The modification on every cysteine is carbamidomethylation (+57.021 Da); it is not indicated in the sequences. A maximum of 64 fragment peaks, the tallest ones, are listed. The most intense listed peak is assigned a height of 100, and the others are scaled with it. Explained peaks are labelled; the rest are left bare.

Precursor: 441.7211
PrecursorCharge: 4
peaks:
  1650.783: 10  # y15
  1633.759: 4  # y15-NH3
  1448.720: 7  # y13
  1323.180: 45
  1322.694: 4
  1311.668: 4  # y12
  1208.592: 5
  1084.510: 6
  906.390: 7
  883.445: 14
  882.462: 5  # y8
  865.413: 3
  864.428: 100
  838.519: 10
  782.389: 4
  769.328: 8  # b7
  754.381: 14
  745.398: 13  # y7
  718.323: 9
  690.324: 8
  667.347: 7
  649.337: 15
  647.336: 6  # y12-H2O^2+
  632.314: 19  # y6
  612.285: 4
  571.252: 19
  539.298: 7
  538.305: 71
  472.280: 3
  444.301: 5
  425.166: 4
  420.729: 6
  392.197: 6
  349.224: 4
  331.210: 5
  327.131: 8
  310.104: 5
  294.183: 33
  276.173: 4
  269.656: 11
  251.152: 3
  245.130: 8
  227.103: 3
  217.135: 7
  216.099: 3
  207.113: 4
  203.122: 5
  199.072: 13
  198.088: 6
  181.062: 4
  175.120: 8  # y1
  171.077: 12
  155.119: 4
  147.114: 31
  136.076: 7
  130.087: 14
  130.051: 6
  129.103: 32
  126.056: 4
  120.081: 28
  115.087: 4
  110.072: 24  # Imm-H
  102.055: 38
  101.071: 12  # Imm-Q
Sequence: LN[Deamidated]SHMNALHLGSQANR
Certainty: leaning
Not ruled out: LNSHMN[Deamidated]ALHLGSQANR, doubtful
Source protein: Glucose-6-phosphate 1-dehydrogenase (G6PD, P11413)
Residues: 121-136
Organism: Homo sapiens

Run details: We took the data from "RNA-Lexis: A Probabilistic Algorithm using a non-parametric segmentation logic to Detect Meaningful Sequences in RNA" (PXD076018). The biological material was derived from Homo sapiens. Cleaved with trypsin. What were the spectra measured on? Orbitrap Exploris 480. The software merged each recognised isotope cluster into one peak at charge 1.